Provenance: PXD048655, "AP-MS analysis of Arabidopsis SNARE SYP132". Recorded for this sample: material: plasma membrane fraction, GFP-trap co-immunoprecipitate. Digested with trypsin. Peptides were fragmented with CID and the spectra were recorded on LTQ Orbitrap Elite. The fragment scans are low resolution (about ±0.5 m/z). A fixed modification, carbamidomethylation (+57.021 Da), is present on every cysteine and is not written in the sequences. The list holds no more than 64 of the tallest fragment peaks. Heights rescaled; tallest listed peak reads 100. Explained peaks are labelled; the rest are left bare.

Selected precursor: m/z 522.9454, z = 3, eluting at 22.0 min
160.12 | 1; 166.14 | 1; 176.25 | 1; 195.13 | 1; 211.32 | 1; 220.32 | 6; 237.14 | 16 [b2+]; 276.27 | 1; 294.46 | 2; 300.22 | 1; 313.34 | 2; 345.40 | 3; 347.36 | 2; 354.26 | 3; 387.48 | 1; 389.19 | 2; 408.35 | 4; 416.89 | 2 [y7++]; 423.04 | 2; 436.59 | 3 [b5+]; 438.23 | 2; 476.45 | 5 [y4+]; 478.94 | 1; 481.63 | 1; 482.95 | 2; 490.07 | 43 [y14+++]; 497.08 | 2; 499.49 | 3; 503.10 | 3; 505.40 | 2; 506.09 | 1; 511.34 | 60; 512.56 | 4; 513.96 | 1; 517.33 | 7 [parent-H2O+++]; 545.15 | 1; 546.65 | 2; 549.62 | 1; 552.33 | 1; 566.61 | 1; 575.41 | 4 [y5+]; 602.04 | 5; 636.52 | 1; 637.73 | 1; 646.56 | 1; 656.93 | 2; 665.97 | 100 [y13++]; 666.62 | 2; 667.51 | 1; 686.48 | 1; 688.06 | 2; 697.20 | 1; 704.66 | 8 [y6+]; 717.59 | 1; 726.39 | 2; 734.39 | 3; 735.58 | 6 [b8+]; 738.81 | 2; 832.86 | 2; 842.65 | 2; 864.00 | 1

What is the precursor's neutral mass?
Take the m/z, subtract 1.00728, multiply what remains by 3, and you get 1565.814 Da.

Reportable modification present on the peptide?
Negative.

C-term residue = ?
Arginine, i.e. R.

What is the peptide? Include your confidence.
1) VHGAALGEKEVEATR 99%

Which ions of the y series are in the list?
y4, y5, y6, y7, y13 and y14.